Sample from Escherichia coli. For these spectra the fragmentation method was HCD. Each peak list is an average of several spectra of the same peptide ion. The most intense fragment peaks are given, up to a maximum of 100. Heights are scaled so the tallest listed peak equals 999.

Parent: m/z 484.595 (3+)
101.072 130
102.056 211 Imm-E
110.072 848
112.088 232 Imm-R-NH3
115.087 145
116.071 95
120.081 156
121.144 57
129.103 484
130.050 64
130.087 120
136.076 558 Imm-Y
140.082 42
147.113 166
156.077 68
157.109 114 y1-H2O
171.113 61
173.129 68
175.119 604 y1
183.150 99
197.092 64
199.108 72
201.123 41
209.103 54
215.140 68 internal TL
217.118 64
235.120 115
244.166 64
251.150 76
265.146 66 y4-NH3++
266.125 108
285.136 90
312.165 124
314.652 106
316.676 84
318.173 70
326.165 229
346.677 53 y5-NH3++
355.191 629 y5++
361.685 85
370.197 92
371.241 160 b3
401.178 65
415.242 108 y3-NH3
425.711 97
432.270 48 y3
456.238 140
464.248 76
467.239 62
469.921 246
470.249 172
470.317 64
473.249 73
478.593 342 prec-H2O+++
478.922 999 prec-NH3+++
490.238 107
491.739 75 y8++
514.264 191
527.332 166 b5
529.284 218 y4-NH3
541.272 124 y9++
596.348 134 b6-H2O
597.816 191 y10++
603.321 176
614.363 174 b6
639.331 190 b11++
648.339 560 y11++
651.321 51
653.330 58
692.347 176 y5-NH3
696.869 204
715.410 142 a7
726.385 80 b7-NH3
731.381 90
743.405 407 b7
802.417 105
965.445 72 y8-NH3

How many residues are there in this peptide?
The peptide is 12 residues long.

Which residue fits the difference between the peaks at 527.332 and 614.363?
Between the peaks lies a gap of 87.031, matching serine (S), for which the residue mass is 87.032.

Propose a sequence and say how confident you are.
1) RTLVGSEYNTRR, probability 99%

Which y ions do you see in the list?
y1, y3, y5, y8, y9, y10 and y11.

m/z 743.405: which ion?
m/z 743.405 is due to b7, that is, the first 7 residues (RTLVGSE), charge 1+.